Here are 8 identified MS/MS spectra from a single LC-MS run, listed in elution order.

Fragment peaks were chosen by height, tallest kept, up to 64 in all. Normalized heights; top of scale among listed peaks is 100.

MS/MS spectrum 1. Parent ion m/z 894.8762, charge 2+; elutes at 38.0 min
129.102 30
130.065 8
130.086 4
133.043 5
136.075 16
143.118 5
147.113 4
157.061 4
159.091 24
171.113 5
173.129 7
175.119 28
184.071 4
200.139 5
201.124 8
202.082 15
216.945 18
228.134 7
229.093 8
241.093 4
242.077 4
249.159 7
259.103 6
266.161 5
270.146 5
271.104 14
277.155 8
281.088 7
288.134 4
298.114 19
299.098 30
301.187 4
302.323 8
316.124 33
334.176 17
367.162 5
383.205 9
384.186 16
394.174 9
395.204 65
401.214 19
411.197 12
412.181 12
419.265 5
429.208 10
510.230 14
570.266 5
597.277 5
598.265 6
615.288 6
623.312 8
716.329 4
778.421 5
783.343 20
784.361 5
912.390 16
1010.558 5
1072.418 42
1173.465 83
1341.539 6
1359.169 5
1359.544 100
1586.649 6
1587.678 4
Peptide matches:
* SNGGIWTC(cam)EC(cam)LDGYR via the M+1 peak: very strong
Precursor neutral mass: 1787.738 Da (M+1 peak)
Interpreted peaks: 175.119 y1 | 395.204 y3 | 510.230 y4 | 623.312 y5 | 783.343 y6 | 912.390 y7 | 1072.418 y8 | 1173.465 y9 | 1359.544 y10 | 202.082 b2 | 259.103 b3 | 316.124 b4 | 429.208 b5 | 615.288 b6 | 716.329 b7 | 1341.539 y10-H2O | 184.071 b2-H2O | 241.093 b3-H2O | 242.077 b3-NH3 | 298.114 b4-H2O | 299.098 b4-NH3 | 411.197 b5-H2O | 412.181 b5-NH3 | 597.277 b6-H2O | 598.265 b6-NH3 | 401.214 a5 | 143.118 internal GI-CO | 171.113 internal GI | 228.134 internal GGI | 229.093 internal NGG | 288.134 internal WT | 133.043 imm C(cam) | 136.075 imm Y | 159.091 imm W

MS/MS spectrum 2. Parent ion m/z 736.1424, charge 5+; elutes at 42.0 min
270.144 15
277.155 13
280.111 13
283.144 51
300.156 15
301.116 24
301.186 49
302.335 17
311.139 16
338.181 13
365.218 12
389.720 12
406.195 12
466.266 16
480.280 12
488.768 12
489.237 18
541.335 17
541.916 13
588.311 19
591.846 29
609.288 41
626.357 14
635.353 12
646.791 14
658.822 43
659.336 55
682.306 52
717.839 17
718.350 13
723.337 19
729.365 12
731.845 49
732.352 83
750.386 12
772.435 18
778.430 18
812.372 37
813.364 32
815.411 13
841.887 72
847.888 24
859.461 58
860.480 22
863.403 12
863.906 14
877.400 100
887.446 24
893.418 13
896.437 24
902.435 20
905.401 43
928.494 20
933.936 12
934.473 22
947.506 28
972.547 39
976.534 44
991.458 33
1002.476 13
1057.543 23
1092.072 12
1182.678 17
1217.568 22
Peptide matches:
* DGQQVVYHNHNAVYGAIDAC(cam)FVNTDHHFTFAK via the M+1 peak: very strong
Precursor neutral mass: 3675.676 Da (M+1 peak)
Interpreted peaks: 365.218 y3 | 466.266 y4 | 750.386 y6 | 887.446 y7 | 1002.476 y8 | 1217.568 y10 | 609.288 y10²⁺ | 658.822 y11²⁺ | 732.352 y12²⁺ | 812.372 y13²⁺ | 541.916 y13³⁺ | 847.888 y14²⁺ | 905.401 y15²⁺ | 301.116 b3 | 646.791 b11²⁺ | 682.306 b12²⁺ | 731.845 b13²⁺ | 813.364 b14²⁺ | 841.887 b15²⁺ | 877.400 b16²⁺ | 933.936 b17²⁺ | 991.458 b18²⁺ | 723.337 b13-NH3²⁺ | 300.156 internal AID

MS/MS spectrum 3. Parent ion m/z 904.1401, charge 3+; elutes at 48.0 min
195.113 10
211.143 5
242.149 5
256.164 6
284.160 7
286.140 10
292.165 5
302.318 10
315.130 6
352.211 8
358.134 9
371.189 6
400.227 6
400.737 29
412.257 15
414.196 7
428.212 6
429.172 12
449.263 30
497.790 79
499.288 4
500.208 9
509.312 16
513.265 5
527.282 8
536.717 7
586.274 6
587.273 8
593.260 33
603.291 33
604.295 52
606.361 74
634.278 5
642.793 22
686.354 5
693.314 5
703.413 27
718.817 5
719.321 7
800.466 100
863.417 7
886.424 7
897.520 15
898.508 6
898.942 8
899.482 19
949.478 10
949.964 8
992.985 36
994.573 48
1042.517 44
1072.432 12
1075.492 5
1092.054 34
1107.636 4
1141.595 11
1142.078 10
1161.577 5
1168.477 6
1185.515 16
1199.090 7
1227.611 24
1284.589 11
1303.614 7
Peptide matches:
* AAIGDVVVSTAAIQHDFDGRPWVER via the M+1 peak: strong
Precursor neutral mass: 2709.398 Da (M+1 peak)
Interpreted peaks: 686.354 y5 | 899.482 y7 | 1161.577 y9 | 863.417 y14²⁺ | 898.942 y15²⁺ | 949.478 y16²⁺ | 992.985 y17²⁺ | 1042.517 y18²⁺ | 1092.054 y19²⁺ | 1141.595 y20²⁺ | 1199.090 y21²⁺ | 1227.611 y22²⁺ | 256.164 b3 | 428.212 b5 | 527.282 b6 | 499.288 a6 | 242.149 internal AIG | 286.140 internal IGD | 371.189 internal GDVV

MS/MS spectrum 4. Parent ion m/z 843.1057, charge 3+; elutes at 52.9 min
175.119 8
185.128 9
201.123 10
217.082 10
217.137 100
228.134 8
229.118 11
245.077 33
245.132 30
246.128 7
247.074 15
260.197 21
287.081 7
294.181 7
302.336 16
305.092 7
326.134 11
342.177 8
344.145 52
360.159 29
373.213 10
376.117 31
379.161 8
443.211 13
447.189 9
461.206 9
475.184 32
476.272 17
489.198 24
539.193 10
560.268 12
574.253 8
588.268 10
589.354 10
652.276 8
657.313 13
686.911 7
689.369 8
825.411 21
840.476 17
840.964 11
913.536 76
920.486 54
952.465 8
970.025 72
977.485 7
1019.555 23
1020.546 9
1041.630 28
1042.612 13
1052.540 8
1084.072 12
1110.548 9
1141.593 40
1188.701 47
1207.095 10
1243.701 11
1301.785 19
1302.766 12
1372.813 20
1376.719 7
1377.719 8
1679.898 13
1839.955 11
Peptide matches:
* IMDEVVC(cam)GSYAIFKPQVLSELK via the M+1 peak: very strong
Precursor neutral mass: 2526.295 Da (M+1 peak)
Interpreted peaks: 260.197 y2 | 476.272 y4 | 589.354 y5 | 913.536 y8 | 1041.630 y9 | 1188.701 y10 | 1301.785 y11 | 1372.813 y12 | 686.911 y12²⁺ | 840.476 y15²⁺ | 1839.955 y16 | 920.486 y16²⁺ | 970.025 y17²⁺ | 1019.555 y18²⁺ | 1084.072 y19²⁺ | 1141.593 y20²⁺ | 1207.095 y21²⁺ | 245.132 b2 | 360.159 b3 | 489.198 b4 | 588.268 b5 | 217.137 a2 | 461.206 a4 | 185.128 internal AI | 201.123 internal LS | 217.082 internal SE | 228.134 internal QV | 229.118 internal EV | 245.077 internal DE | 247.074 internal MD | 287.081 internal C(cam)GS-H2O | 305.092 internal C(cam)GS | 326.134 internal DEV-H2O | 344.145 internal DEV | 376.117 internal MDE | 379.161 internal GSYA | 443.211 internal DEVV | 475.184 internal MDEV

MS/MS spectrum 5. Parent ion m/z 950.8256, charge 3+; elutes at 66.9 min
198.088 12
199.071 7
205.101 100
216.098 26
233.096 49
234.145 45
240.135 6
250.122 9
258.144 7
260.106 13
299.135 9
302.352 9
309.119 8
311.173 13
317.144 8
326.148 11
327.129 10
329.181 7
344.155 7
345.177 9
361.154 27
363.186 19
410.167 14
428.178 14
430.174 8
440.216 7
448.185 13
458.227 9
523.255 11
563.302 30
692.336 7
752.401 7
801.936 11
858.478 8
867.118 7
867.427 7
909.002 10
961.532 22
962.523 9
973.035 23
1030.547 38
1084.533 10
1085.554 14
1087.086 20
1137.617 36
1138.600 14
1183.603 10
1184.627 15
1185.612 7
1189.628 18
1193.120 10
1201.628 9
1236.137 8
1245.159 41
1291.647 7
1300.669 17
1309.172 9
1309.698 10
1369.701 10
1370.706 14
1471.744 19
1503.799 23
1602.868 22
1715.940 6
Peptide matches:
* TMQSQTLDQTIVSNILDRLESIESK via the M+1 peak: very strong
Taxon: Giardia duodenalis; Precursor neutral mass: 2849.455 Da (M+1 peak)
Interpreted peaks: 234.145 y2 | 363.186 y3 | 563.302 y5 | 692.336 y6 | 961.532 y8 | 1189.628 y10 | 1503.799 y13 | 752.401 y13²⁺ | 1602.868 y14 | 801.936 y14²⁺ | 1715.940 y15 | 858.478 y15²⁺ | 909.002 y16²⁺ | 973.035 y17²⁺ | 1030.547 y18²⁺ | 1087.086 y19²⁺ | 1137.617 y20²⁺ | 1201.628 y21²⁺ | 1245.159 y22²⁺ | 1309.172 y23²⁺ | 233.096 b2 | 361.154 b3 | 448.185 b4 | 345.177 y3-H2O | 1193.120 y21-NH3²⁺ | 1236.137 y22-H2O²⁺ | 1300.669 y23-NH3²⁺ | 430.174 b4-H2O | 205.101 a2 | 198.088 internal QS-H2O | 216.098 internal QS | 260.106 internal MQ | 299.135 internal SQT-H2O | 317.144 internal SQT | 326.148 internal QSQ-H2O | 344.155 internal QSQ | 458.227 internal QTLD

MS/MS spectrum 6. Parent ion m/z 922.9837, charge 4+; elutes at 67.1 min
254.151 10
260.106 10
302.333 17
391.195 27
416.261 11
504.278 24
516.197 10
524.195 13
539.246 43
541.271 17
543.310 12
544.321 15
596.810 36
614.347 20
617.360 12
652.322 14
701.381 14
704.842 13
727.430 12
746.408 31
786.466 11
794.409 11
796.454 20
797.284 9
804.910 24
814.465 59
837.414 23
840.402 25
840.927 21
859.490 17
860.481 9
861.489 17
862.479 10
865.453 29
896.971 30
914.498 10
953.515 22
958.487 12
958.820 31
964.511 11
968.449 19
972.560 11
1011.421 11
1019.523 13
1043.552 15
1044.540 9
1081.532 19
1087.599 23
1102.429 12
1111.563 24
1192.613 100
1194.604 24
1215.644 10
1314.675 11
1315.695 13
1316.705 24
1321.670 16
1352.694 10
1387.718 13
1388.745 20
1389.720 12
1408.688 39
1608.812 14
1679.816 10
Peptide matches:
* SKDLVASIPPGTADIGQMLLASISEPMVAEFTNKR via the M+2 peak: strong
Precursor neutral mass: 3687.906 Da (M+2 peak)
Interpreted peaks: 794.409 y6 | 865.453 y7 | 964.511 y8 | 1192.613 y10 | 596.810 y10²⁺ | 1321.670 y11 | 1408.688 y12 | 704.842 y12²⁺ | 1608.812 y14 | 804.910 y14²⁺ | 1679.816 y15 | 896.971 y16²⁺ | 953.515 y17²⁺ | 1111.563 y20²⁺ | 958.487 y27³⁺ | 543.310 b5 | 614.347 b6 | 701.381 b7 | 814.465 b8 | 1352.694 b14 | 652.322 y11-H2O²⁺ | 796.454 b8-H2O | 786.466 a8 | 260.106 internal QM | 539.246 internal PPGTAD | 958.820 y27³⁺ M+1

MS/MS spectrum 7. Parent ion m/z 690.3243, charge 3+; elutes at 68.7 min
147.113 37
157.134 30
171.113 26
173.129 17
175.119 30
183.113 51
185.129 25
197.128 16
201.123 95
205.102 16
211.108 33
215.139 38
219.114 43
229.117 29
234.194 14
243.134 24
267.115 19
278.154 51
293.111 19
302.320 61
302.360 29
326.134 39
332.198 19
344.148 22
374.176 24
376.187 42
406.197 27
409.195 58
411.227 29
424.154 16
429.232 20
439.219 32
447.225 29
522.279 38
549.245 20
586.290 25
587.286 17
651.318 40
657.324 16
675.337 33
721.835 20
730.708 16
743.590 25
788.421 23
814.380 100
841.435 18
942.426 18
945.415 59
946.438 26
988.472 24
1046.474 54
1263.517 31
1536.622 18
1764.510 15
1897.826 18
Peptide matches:
* EVDIFALGC(cam)TM(ox)YEIMMK via the M+2 peak: strong
Taxon: Giardia duodenalis; Precursor neutral mass: 2067.951 Da (M+2 peak)
Interpreted peaks: 147.113 y1 | 278.154 y2 | 409.195 y3 | 205.102 y3²⁺ | 522.279 y4 | 651.318 y5 | 814.380 y6 | 229.117 b2 | 344.148 b3 | 675.337 b6 | 788.421 b7 | 211.108 b2-H2O | 326.134 b3-H2O | 439.219 b4-H2O | 586.290 b5-H2O | 657.324 b6-H2O | 201.123 a2 | 157.134 internal AL-CO | 171.113 internal LG | 185.129 internal AL | 215.139 internal EI-CO | 219.114 internal FA | 243.134 internal EI | 293.111 internal YE | 332.198 internal IFA | 374.176 internal EIM | 376.187 internal DIF | 406.197 internal YEI | 447.225 internal DIFA

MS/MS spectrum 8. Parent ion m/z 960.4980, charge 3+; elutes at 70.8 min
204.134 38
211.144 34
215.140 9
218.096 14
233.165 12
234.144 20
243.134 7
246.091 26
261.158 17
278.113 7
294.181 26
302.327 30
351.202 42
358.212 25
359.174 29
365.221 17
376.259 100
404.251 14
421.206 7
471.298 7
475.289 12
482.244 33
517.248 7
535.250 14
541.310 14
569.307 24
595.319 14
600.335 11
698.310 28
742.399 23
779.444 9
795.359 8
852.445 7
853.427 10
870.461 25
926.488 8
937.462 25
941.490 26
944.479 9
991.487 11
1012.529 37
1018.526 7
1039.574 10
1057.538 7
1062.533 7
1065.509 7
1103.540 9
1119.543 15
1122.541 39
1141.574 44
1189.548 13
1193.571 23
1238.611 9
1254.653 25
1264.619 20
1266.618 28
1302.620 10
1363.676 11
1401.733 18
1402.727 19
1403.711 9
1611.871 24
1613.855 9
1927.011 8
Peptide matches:
* YNKEYPPVAGFPLFLEAAQFLMFGK via the M+2 peak: very strong
Precursor neutral mass: 2878.472 Da (M+2 peak)
Interpreted peaks: 204.134 y2 | 351.202 y3 | 482.244 y4 | 595.319 y5 | 742.399 y6 | 870.461 y7 | 941.490 y8 | 1012.529 y9 | 1141.574 y10 | 1254.653 y11 | 1401.733 y12 | 1611.871 y14 | 278.113 b2 | 535.250 b4 | 698.310 b5 | 795.359 b6 | 991.487 b8 | 1062.533 b9 | 1119.543 b10 | 1266.618 b11 | 1363.676 b12 | 853.427 y7-NH3 | 517.248 b4-H2O | 211.144 internal PL | 215.140 internal LE-CO | 233.165 internal LF-CO | 243.134 internal LE | 261.158 internal LF | 294.181 internal PPV | 358.212 internal FPL | 365.221 internal PPVA | 421.206 internal KEY | 471.298 internal PLFL | 569.307 internal PPVAGF | 600.335 internal PLFLE | 1402.727 y12 M+1

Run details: Derived from Giardia duodenalis assemblage B. The study tests how stable transfection with a plasmid expressing a foreign gene (E. coli glucuronidase A, GusA, with a puromycin resistance marker) changes the whole proteome of Giardia lamblia WBC6 trophozoites. Untransfected and GusA-transfected trophozoites were compared by label-free shotgun proteomics with three biological replicates each and three repeat injections. Proteolytic enzyme: trypsin. Fragmentation was carried out by HCD, with Q Exactive HF as the instrument.